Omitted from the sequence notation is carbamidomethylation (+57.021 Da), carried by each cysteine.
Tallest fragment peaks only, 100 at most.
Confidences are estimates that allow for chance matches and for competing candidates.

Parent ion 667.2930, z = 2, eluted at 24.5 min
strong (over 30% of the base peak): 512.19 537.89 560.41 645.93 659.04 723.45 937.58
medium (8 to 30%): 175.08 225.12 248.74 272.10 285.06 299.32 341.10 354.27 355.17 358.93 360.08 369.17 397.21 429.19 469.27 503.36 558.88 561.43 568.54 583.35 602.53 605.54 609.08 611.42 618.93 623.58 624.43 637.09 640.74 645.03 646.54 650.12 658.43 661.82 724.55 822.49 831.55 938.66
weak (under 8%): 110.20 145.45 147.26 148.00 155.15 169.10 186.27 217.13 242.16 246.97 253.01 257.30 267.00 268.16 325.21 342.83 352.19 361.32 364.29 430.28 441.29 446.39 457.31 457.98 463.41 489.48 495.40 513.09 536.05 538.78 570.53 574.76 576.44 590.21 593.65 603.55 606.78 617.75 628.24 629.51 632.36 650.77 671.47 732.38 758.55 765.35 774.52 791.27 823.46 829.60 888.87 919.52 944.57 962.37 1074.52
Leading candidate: (+43.01)-SEHDVYGGPSSR - 0.85
Calculated mass: 1332.5695 Da; Mass error: +1.5 ppm; Explained intensity: 46%; Cleavages seen: 9 of 11; Observed mass: 1332.571 Da; Residues whose order the peaks leave open: P9-S11
Explained peaks:
175.08 → y1
446.39 → y4
503.36 → y5
560.41 → y6
723.45 → y7
822.49 → y8
937.58 → y9
469.27 → y9++
1074.52 → y10
537.89 → y10++
602.53 → y11++
397.21 → b3
512.19 → b4
611.42 → b5
774.52 → b6
831.55 → b7
919.52 → y9-H2O
242.16 → b2-H2O
369.17 → a3
583.35 → a5
658.43 → precursor-H2O++
110.20 → Imm-H
513.09 → b4 isotope
561.43 → y6 isotope
724.55 → y7 isotope
823.46 → y8 isotope
938.66 → y9 isotope

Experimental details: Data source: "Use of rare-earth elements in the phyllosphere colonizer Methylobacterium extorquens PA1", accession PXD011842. This one is from Methylorubrum extorquens PA1. Experimental condition: strain: PA1; material: bacterial cells. The proteins were cleaved with trypsin. Spectra from Orbitrap Fusion, fragmentation method HCD. Fragments were measured at unit resolution, so match them within 0.5 m/z.